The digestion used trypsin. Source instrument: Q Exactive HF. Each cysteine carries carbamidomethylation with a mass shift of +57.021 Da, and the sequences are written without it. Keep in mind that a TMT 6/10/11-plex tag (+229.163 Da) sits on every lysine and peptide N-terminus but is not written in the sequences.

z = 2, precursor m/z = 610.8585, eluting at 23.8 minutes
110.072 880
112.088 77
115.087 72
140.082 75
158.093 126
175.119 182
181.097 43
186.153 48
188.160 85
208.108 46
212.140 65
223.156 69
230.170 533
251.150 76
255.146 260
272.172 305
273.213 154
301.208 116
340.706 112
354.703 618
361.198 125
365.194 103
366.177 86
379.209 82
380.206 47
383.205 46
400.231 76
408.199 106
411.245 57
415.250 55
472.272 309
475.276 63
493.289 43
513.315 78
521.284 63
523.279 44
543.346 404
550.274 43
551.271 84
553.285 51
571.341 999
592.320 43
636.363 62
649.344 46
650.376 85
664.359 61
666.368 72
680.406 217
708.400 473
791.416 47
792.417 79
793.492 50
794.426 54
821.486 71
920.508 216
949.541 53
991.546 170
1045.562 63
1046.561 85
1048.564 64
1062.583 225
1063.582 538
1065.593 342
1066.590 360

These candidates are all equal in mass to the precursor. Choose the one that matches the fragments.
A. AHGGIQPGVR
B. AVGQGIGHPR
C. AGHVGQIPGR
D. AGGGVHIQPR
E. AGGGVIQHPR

It's D: AGGGVHIQPR. A count of matched b and y ions gives 3 for A, 7 for B, 3 for C, 16 for D and 10 for E.

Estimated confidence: 99%
Fragment assignments:
ion	m/z
y1	175.12
y2	272.17
y3	400.23
y4	513.32
y5	650.38
y9	920.51
b1	301.21
b3	415.25
b4	472.27
b5	571.34
b6	708.40
b6^2	354.70
b7	821.49
b7^2	411.25
b8	949.54
b8^2	475.28
y1-NH3	158.09
y2-NH3	255.15
y3-NH3	383.21
a1	273.21
a5	543.35
a6	680.41
a7	793.49
int(HI-CO)	223.16
int(HI)	251.15
int(HIQ)	379.21
imm(H)	110.07
imm(R-NH3)	112.09
cleaved tag	230.17